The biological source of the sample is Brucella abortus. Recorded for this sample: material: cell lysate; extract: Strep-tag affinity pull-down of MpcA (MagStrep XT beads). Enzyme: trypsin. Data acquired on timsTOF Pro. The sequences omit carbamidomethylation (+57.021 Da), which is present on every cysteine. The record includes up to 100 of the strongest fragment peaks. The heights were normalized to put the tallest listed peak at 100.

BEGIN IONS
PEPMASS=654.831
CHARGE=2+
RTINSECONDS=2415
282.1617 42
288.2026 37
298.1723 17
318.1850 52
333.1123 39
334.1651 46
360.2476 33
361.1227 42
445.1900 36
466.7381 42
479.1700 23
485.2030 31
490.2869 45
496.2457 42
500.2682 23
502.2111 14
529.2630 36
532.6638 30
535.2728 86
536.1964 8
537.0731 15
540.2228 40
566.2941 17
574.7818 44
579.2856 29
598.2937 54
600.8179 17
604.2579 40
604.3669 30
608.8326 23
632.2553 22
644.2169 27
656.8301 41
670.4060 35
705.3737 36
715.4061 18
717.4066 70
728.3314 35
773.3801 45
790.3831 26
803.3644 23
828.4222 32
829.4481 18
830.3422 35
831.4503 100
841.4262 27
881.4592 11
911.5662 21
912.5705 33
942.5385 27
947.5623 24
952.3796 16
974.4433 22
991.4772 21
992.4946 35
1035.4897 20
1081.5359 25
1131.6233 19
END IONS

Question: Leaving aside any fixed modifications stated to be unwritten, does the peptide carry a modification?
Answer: None to report.

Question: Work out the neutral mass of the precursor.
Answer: It comes to 1307.647 Da, via (m/z − 1.00728) × 2.

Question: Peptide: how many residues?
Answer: A total of 12 residues.

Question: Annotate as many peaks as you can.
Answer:
ion	m/z
y2 +LR	288.2026
y4 +MA	490.2869
y7 +GGL	717.4066
y8 +N	831.4503
y9 +C	991.4772
y9^2+	496.2457
y11^2+ +GF	598.2937
b3 +IGF	318.1850
y9-NH3	974.4433
b6-NH3	632.2553
internal GFCN	479.1700

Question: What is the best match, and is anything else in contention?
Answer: IGFCNGGLMALR
Estimated probability: 99%